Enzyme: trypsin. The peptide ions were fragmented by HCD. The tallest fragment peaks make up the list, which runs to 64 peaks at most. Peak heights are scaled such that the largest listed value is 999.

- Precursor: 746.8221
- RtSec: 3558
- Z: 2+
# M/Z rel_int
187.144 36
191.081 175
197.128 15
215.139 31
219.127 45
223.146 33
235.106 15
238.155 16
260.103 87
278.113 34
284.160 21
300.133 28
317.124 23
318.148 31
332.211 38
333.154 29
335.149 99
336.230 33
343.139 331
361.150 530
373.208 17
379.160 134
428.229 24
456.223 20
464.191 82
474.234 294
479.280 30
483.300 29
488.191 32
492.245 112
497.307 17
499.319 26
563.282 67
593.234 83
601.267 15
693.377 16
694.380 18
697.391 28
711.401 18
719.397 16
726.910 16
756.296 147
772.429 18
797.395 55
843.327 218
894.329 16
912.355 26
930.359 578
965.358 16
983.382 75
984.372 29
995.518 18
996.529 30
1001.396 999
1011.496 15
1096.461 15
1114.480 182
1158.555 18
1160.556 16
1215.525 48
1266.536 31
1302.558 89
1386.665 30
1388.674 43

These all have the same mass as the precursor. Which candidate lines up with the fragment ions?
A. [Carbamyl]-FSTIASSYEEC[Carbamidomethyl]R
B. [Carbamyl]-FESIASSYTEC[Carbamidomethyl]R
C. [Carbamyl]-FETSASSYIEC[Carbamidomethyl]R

Option A. Compare the matched b and y ions: 15 for A, 4 for B and 4 for C.

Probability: 99%
Peak annotations: 1001.40 [y8], 930.36 [y7], 361.15 [b3-H2O], 474.23 [b4-H2O], 843.33 [y6], 1114.48 [y9], 191.08 [b1], 756.30 [y5], 379.16 [b3], 492.25 [b4], 335.15 [y2], 1302.56 [y11], 260.10 [b2-H2O], 593.23 [y4], 464.19 [y3], 983.38 [y8-H2O], 563.28 [b5], 1215.53 [y10], 187.14 [int(TI-CO)], 278.11 [b2], 215.14 [int(TI)], 984.37 [y8-NH3], 912.36 [y7-H2O], 373.21 [int(STIA)], 1096.46 [y9-H2O], 197.13 [int(TI-H2O)]